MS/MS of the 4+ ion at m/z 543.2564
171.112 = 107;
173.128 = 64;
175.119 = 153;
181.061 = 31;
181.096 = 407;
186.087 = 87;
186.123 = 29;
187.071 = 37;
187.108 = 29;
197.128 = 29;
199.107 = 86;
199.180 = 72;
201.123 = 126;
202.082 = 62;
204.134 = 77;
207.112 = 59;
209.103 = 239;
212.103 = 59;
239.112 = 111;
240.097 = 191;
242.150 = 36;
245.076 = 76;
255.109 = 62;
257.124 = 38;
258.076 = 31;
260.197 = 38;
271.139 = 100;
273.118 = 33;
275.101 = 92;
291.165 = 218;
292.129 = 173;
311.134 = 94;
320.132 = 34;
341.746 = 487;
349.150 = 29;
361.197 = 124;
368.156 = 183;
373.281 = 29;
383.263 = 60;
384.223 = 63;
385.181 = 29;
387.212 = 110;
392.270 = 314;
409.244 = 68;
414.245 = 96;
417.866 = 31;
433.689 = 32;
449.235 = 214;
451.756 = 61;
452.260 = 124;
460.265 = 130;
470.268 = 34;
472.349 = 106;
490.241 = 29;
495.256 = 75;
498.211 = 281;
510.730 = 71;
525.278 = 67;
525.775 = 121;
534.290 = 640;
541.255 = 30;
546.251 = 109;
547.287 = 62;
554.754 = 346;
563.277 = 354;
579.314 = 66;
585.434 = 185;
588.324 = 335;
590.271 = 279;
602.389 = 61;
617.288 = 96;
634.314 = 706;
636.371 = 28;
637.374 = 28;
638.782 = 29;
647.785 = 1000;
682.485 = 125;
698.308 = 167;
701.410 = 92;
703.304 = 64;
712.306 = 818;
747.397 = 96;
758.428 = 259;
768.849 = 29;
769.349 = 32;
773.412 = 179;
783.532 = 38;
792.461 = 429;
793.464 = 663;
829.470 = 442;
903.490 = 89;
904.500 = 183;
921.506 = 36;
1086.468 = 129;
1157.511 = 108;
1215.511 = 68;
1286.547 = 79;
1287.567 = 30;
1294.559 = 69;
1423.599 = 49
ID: HAEQERDELADEIANSASGK
Conf.: 99%
Modified residues: none
Calculated mass: 2168.9934 Da
Precursor error: +1.4 ppm
Matched intensity: 36%
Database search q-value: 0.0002
From protein: Myosin-10 (Myh10, Q61879)
Location: 1705-1724
Protein's organism: Mus musculus
Neutral mass: 2168.996 Da
Peak identities:
- y(2)-H2O, 186.12
- y(2)-NH3, 187.11
- y(2), 204.13
- b(2), 209.10
- int ANS-H2O, 255.11
- int ANS, 273.12
- y(3), 291.17
- b(3)-H2O, 320.13
- b(7)++, 433.69
- y(5), 449.24
- b(8)++, 498.21
- y(6)-NH3, 546.25
- b(9)++, 554.75
- y(6), 563.28
- b(10)++, 590.27
- y(7)-NH3, 617.29
- y(7), 634.31
- b(11)-H2O++, 638.78
- b(11)++, 647.79
- b(12)-H2O++, 703.30
- b(12)++, 712.31
- y(8), 747.40
- b(13)++, 768.85
- b(13)++ isotope, 769.35
- b(11), 1294.56
- b(12), 1423.60

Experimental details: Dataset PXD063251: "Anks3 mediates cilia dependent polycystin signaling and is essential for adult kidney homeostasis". The sample was obtained from Mus musculus. The peptides come from proteins digested with trypsin. Spectrometer: Q Exactive Plus.